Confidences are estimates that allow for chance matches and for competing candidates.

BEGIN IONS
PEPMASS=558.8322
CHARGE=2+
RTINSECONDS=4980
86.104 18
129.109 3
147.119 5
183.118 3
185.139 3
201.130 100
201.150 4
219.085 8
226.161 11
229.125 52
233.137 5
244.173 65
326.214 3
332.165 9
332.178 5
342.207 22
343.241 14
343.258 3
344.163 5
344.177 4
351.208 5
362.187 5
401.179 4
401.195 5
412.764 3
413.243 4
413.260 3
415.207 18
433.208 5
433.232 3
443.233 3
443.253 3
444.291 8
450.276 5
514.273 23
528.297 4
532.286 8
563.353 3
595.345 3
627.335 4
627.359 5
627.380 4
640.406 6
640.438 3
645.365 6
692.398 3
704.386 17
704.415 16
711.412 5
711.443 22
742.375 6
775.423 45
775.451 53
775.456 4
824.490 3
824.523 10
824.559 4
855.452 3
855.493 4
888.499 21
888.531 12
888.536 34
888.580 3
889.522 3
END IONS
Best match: DLLAM[Oxidation]ITVPK, probability 99%
PTMs: oxidation on M5; Calculated mass: 1115.6260 Da; Mass error: +21.3 ppm; Explained intensity: 53%; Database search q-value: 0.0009; Neutral mass: 1115.650 Da; Order not shown by the fragments: D1-L2, M5-I6
What each peak is: 147.119 is y1+ | 201.130 is a2+ | 219.085 is int(AM[Oxidation]) | 226.161 is y2-H2O+ | 229.125 is b2+ | 244.173 is y2+ | 326.214 is y3-NH3+ | 332.165 is int(LAM[Oxidation]) | 342.207 is b3+ | 343.241 is y3+ | 362.187 is int(M[Oxidation]IT) | 413.243 is b4+ | 444.291 is y4+ | 640.406 is y6-CH4SO+ | 704.415 is y6+ | 775.451 is y7+ | 855.452 is b8-H2O+ | 888.531 is y8+ | 889.522 is y8+ M+1

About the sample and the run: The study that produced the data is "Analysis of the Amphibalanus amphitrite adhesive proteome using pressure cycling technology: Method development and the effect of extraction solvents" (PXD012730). Organism(s): Amphibalanus amphitrite. Gummy glue peeled from barnacle baseplates; pressure-cycling extraction with various solvents, reduction/alkylation, pressure-assisted LysC then trypsin digestion, SPE desalting; C18 reversed-phase nanoLC-MS/MS on TripleTOF 5600+ with 140 min gradient. Sample details: material: adhesive (gummy glue). Protein digestion was performed with trypsin. Instrument for these spectra: TripleTOF 5600.